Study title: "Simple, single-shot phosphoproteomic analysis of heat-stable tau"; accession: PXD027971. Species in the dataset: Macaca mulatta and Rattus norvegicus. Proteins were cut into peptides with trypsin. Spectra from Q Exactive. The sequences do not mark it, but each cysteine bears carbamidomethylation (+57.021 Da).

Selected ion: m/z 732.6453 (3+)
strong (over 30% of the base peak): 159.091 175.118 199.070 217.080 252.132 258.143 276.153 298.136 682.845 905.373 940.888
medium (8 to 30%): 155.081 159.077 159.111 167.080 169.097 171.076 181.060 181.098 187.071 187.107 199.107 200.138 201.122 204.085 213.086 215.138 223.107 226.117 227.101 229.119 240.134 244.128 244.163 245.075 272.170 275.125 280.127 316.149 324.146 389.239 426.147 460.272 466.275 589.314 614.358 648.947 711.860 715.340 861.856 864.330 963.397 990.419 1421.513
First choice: ESVASGDDRAEEDMDEALEK
Confidence: 45%
Also possible: ESVASGDDRAEEDMDEAIEK (prob. 45%)
The I/L forms fit the peaks equally well.
Measured neutral mass: 2194.914 Da
Annotation (first sequence):
199.070: b2-H2O
217.080: b2
258.143: y2-H2O
276.153: y2
298.136: b3-H2O
316.149: b3
389.239: y3
460.272: y4
589.314: y5
861.856: y15 2+
905.373: y16 2+
940.888: y17 2+
990.419: y18 2+